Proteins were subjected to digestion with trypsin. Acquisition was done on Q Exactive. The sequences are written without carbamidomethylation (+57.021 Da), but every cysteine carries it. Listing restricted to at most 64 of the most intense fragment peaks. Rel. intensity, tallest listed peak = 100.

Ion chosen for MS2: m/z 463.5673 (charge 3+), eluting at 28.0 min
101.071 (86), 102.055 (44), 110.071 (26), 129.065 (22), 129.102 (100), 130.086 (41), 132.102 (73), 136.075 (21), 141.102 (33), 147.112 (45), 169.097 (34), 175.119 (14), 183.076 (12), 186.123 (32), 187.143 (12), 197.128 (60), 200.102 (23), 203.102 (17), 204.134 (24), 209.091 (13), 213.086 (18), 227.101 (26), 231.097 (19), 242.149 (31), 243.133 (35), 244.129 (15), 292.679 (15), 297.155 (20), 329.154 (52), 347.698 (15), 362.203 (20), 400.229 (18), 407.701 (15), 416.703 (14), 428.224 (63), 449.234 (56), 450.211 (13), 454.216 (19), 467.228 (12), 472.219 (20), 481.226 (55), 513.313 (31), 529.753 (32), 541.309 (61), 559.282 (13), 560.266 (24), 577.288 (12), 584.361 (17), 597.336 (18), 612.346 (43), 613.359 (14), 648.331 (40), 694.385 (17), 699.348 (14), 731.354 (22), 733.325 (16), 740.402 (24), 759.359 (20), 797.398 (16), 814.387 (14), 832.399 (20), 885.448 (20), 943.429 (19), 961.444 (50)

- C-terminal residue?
  L/I (leucine or isoleucine).

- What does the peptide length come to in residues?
  Residue count: 12.

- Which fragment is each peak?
  132.102 y1 +I, 244.129 b2 +KD, 731.354 b6, 832.399 b7 +T, 416.703 b7++, 961.444 b8 +E, 481.226 b8++, 529.753 b9++ +P, 242.149 y2-H2O, 243.133 y2-NH3, 227.101 b2-NH3, 814.387 b7-H2O, 407.701 b7-H2O++, 943.429 b8-H2O, 472.219 b8-H2O++, 297.155 int(PAQ), 101.071 imm. Q, 102.055 imm. E

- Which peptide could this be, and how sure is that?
  KDKTEETEPAQI
Certainty: 99%

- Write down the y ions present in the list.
  y1.

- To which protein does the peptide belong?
  Choline transporter-like protein (MEDL_39731, A0A8S3TC62), residues 643 to 654.